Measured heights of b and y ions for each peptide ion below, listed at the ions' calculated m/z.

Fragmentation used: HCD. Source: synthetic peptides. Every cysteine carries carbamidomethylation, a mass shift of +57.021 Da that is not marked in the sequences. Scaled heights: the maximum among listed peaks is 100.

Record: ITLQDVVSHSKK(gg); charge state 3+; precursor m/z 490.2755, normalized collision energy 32
215.139 69 b2
261.156 40 y1
307.174 8 y4^2+
350.690 7 y5^2+
389.251 21 y2
449.759 14 y7^2+
476.283 35 y3
507.272 26 y8^2+
571.309 55 b5
613.342 34 y4
627.844 82 y10^2+
678.367 78 y11^2+
700.374 100 y5
799.442 71 y6
898.510 20 y7
1013.537 79 y8
1141.596 14 y9

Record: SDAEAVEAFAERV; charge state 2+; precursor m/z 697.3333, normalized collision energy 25
203.066 14 b2
274.103 28 b3
274.187 10 y2
403.146 28 b4
403.230 12 y3
474.183 47 b5
474.267 29 y4
560.785 2 y10^2+
573.251 29 b6
596.304 3 y11^2+
621.336 38 y5
638.794 7 b12^2+
692.373 47 y6
702.294 11 b7
773.331 11 b8
821.415 100 y7
920.484 57 y8
991.521 45 y9
1120.563 12 y10
1191.600 4 y11

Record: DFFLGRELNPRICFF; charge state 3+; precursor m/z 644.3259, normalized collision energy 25
166.086 24 y1
263.103 27 b2
313.155 11 y2
410.171 19 b3
420.215 4 y6^2+
433.214 2 b7^2+
473.185 2 y3
523.255 2 b4
546.777 2 b9^2+
673.354 4 b11^2+
676.351 2 y10^2+
704.861 54 y11^2+
729.896 4 b12^2+
761.403 51 y12^2+
809.912 36 b13^2+
834.938 100 y13^2+
839.423 17 y6
865.420 4 b7
883.446 43 b14^2+
953.466 6 y7
978.504 3 b8
1092.547 3 b9

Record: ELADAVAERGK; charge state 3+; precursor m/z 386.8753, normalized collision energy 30
147.113 4 y1
204.134 2 y2
243.134 2 b2
280.661 11 y5^2+
330.195 21 y6^2+
360.235 6 y3
365.714 26 y7^2+
423.227 26 y8^2+
458.746 23 y9^2+
489.278 18 y4
560.315 100 y5
659.383 25 y6
730.421 13 y7
845.448 4 y8

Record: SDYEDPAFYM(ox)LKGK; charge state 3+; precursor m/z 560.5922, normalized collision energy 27
147.113 8 y1
203.066 44 b2
204.134 14 y2
332.229 5 y3
366.130 8 b3
378.210 3 y6^2+
445.313 5 y4
451.744 6 y7^2+
487.262 4 y8^2+
495.172 3 b4
535.789 100 y9^2+
592.349 8 y5
593.302 45 y10^2+
610.199 4 b5
657.824 31 y11^2+
739.355 71 y12^2+
755.412 18 y6
778.289 4 b7
796.869 13 y13^2+
902.480 14 y7
973.518 8 y8
1070.570 18 y9
1185.597 7 y10

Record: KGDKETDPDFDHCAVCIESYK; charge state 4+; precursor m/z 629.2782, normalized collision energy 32
147.113 31 y1
186.124 2 b2
199.108 5 y3^2+
279.648 3 b5^2+
301.151 13 b3
310.176 22 y2
320.171 2 y5^2+
330.172 9 b6^2+
387.685 70 b7^2+
397.208 43 y3
400.186 9 y6^2+
429.246 8 b4
436.211 3 b8^2+
449.721 3 y7^2+
462.537 11 b12^3+
493.725 10 b9^2+
515.881 18 b13^3+
526.251 37 y4
539.560 18 b14^3+
565.254 6 y9^2+
572.583 3 b15^3+
580.917 33 y14^3+
624.773 19 b11^2+
625.926 3 b16^3+
633.784 20 y10^2+
639.335 29 y5
659.336 7 b6
691.297 5 y11^2+
693.302 17 b12^2+
738.654 3 y18^3+
764.832 22 y12^2+
774.363 35 b7
790.000 3 b20^3+
796.004 13 y20^3+
799.365 63 y6
808.836 18 b14^2+
822.345 18 y13^2+
858.370 25 b15^2+
870.871 100 y14^2+
898.434 30 y7
928.385 6 y15^2+
938.385 11 b16^2+
969.471 32 y8
978.909 6 y16^2+
986.443 3 b9
994.927 2 b17^2+
1043.430 3 y17^2+
1129.502 19 y9
1248.538 4 b11
1266.561 6 y10
1381.588 1 y11

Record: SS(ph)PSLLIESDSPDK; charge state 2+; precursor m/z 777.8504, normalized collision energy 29
147.113 9 y1
352.090 3 b3
359.193 24 y3
439.122 4 b4
446.225 29 y4
552.207 3 b5
561.251 8 y5
648.284 29 y6
650.835 86 y12^2+
777.326 71 y7
890.410 100 y8
1003.494 87 y9
1116.578 25 y10
1203.610 65 y11
1300.663 12 y12

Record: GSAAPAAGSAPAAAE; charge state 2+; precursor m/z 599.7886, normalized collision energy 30
145.061 3 b2
148.060 100 y1
216.098 26 b3
219.098 73 y2
287.135 38 b4
290.135 10 y3
384.188 16 b5
455.225 45 b6
458.225 67 y5
526.262 38 b7
529.262 10 y6
583.283 7 b8
670.315 10 b9
673.315 5 y8
741.353 22 b10
744.352 3 y9
838.405 4 b11
909.442 18 b12
912.442 27 y11
980.480 15 b13
1051.517 4 b14

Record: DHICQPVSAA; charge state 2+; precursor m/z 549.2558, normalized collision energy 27
161.092 28 y2
248.124 24 y3
253.093 6 b2
327.637 14 b5^2+
366.177 8 b3
376.163 27 b6^2+
425.697 16 b7^2+
444.245 12 y5
469.213 24 b8^2+
504.732 5 b9^2+
526.208 11 b4
654.266 100 b5
751.319 4 b6
850.388 48 b7
937.420 15 b8
1008.457 2 b9

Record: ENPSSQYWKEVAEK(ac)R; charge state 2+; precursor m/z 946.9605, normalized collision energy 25
175.119 3 y1
345.224 10 y2
474.267 3 y3
545.304 8 y4
644.373 8 y5
733.375 3 y11^2+
773.415 11 y6
806.332 3 b7
825.418 100 y13^2+
882.439 20 y14^2+
901.510 12 y7
992.411 3 b8
1087.589 21 y8
1250.653 16 y9
1378.711 3 y10
1465.743 6 y11
1548.697 4 b13

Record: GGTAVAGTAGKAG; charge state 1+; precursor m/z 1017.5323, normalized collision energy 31
275.171 14 y3
287.135 57 b4
386.203 31 b5
403.230 25 y5
457.241 26 b6
504.278 46 y6
561.299 89 y7
632.336 88 y8
686.347 19 b9
731.405 18 y9
743.368 23 b10
871.463 26 b11
942.500 100 b12

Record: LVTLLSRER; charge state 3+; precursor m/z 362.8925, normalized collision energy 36
175.119 76 y1
213.160 15 b2
230.635 3 y3^2+
274.151 8 y4^2+
304.162 20 y2
314.207 3 b3
330.693 23 y5^2+
387.235 35 y6^2+
437.759 100 y7^2+
460.263 3 y3
547.295 19 y4
660.379 27 y5
773.463 7 y6
874.510 5 y7